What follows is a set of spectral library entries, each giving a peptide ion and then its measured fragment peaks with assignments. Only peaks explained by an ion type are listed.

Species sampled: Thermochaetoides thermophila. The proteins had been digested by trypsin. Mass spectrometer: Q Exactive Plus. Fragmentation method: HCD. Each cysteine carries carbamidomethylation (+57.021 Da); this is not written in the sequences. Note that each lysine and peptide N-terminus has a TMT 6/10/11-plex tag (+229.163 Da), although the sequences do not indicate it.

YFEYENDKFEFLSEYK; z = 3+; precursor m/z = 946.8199
230.169  100 = tag ion; 365.237  16 = a1; 376.274  32 = y1; 393.233  38 = b1; 512.303  10 = a2; 539.339  35 = y2; 540.299  17 = b2; 668.377  15 = y3; 669.343  31 = b3; 755.412  58 = y4
774.391  29 = b8++; 824.968  77 = y9++; 832.402  15 = b4; 847.923  15 = b9++; 868.497  32 = y5; 912.447  59 = b10++; 930.994  8 = y11-NH3++; 939.498  17 = y11++; 940.815  18 = precursor-H2O+++; 961.446  13 = b5
985.980  43 = b11++; 1004.024  9 = y12++; 1015.566  29 = y6; 1042.527  25 = b12++; 1085.551  19 = y13++; 1086.057  41 = y13++ M+1; 1141.559  14 = b14-H2O++; 1144.603  18 = y7; 1150.068  13 = y14++; 1150.566  41 = b14++
1190.517  62 = b7; 1223.607  35 = y15++; 1232.091  13 = b15++; 1291.669  17 = y8
Probability correct: 99%